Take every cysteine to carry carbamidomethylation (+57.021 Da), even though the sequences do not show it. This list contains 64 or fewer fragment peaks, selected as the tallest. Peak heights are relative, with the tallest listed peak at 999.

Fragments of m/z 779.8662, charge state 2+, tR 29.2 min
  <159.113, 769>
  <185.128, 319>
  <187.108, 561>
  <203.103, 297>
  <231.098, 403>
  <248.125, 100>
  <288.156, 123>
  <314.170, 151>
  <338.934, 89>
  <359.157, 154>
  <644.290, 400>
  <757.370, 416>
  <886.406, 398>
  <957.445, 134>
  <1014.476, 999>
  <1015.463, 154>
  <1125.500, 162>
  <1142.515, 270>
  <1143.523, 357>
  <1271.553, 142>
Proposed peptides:
#1 SVTEQGAELSNEER(+10): 99%
PTMs: a heavy SILAC label on R14; Theoretical neutral mass: 1557.7146 Da; Precursor error: +2.1 ppm; Observed mass: 1557.718 Da
Matched peaks:
185.128 y1
314.170 y2
644.290 y5
757.370 y6
886.406 y7
957.445 y8
1014.476 y9
1142.515 y10
1271.553 y11
187.108 b2
288.156 b3
1125.500 y10-17
159.113 a2
203.103 internal TE-28
231.098 internal TE
359.157 internal TEQ
1143.523 y10 M+1

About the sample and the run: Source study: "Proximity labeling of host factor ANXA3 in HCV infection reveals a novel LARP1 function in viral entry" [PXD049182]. Sample details: organism: Homo sapiens; hepatitis C virus; strain: Huh7.5; material: cell lysate streptavidin pull-down; extract: biotinylated proteins, streptavidin enrichment, in-gel trypsin digest. Proteolysis: trypsin. Acquisition details: instrument Q Exactive, fragmentation HCD.